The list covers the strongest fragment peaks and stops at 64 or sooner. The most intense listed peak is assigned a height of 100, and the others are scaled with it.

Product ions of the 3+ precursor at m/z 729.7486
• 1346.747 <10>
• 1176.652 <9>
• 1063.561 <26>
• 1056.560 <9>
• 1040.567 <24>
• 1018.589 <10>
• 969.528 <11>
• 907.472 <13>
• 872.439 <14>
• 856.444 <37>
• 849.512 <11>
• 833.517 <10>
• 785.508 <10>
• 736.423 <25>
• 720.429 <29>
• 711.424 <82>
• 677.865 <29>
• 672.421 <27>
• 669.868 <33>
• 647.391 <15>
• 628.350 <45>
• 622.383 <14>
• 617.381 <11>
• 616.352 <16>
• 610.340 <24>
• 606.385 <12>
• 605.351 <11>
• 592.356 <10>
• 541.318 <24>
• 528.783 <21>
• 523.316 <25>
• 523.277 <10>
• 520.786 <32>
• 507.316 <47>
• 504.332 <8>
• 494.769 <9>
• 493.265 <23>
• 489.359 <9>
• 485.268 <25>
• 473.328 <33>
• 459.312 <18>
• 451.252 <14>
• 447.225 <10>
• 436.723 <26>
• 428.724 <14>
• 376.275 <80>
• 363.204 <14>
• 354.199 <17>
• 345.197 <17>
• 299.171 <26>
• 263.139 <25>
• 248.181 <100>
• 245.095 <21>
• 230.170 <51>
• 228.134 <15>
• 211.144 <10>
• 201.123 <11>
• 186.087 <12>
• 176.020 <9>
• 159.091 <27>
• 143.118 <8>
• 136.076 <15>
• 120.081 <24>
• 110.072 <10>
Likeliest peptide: (tmt)-DPVSPM(ox)LAINALNVMK(tmt)
Reliability: 70%
Other candidates: (tmt)-DPVSPMLAINALNVM(ox)K(tmt) 30%
Too few site-determining ions to place the modification firmly.
From protein: Glutamate synthase (DQK91_01375, A0A6P1ZLE9)
Location: 11-26
Taxon: Oceanidesulfovibrio marinus
Peak labels (top candidate): y1 at 376.275, cleaved tag at 230.170, y2 at 507.316, b4 at 628.350, y4 at 720.429, internal-AIN at 299.171, b4-H2O at 610.340, b3 at 541.318, b1 at 345.197, b6 at 872.439, y3 at 606.385, y5 at 833.517, y7 at 1018.589, b8 at 1056.560

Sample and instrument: The sample was obtained from Oceanidesulfovibrio marinus. Conditions of this sample: run type: fraction series; strain: CS1; material: cells. The proteins underwent trypsin digestion. Fragment spectra were generated by HCD and measured on Q Exactive Plus.